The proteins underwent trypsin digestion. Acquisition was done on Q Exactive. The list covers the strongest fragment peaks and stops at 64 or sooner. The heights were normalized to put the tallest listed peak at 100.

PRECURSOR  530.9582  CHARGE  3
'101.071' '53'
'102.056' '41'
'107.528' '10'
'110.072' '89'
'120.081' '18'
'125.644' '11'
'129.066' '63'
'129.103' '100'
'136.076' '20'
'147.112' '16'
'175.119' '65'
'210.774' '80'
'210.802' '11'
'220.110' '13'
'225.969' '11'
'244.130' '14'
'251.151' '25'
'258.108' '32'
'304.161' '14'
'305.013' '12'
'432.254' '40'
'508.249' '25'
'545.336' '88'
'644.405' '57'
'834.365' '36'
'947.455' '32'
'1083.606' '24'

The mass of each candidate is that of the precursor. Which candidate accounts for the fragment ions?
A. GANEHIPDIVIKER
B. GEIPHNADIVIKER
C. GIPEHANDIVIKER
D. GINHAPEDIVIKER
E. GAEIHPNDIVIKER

Option E, GAEIHPNDIVIKER. b and y ions matched to peaks: 8 for A, 7 for B, 7 for C, 7 for D and 11 for E.

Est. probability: 99%
Ion assignments:
175.119  y1
304.161  y2
432.254  y3
545.336  y4
644.405  y5
1083.606  y9
129.066  b2
258.108  b3
508.249  b5
834.365  b8
947.455  b9
101.071  a2
251.151  internal IH
102.056  immonium E
110.072  immonium H